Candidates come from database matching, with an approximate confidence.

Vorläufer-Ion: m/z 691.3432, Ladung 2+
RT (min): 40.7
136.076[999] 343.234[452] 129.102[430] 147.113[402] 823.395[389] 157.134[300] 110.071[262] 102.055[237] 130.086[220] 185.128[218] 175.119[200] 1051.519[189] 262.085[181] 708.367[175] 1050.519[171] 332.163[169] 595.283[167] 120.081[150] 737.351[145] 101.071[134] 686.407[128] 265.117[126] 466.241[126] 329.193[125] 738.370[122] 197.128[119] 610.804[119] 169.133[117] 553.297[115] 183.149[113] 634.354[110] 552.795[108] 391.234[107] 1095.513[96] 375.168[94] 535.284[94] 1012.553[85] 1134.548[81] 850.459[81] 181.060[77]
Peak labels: y1 at 175.119 | y3 at 466.241 | y4 at 595.283 | y5 at 708.367 | y6 at 823.395 | y8 at 1050.519 | b2 at 185.128 | b3 at 332.163 | a2 at 157.134 | int IM(+15.99)N at 375.168 | Imm-Q at 101.071 | Imm-E at 102.055 | Imm-Y at 136.076 | y8+i at 1051.519
Proposed peptide: AIM(+15.99)NLDIEQYR (prob. 0.99)
Chemical formula: C59H96N16O20S
Explained intensity: 46%
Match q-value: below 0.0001
Source protein: Glycerol-3-phosphate dehydrogenase (LOC103507480, A0A3Q0IP96)
Location: 124-134
Measured neutral mass: 1380.672 Da

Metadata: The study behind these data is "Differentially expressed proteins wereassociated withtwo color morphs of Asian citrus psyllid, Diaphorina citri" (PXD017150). organism=Diaphorina citri. Proteolysis was carried out with trypsin. Data acquired on Q Exactive.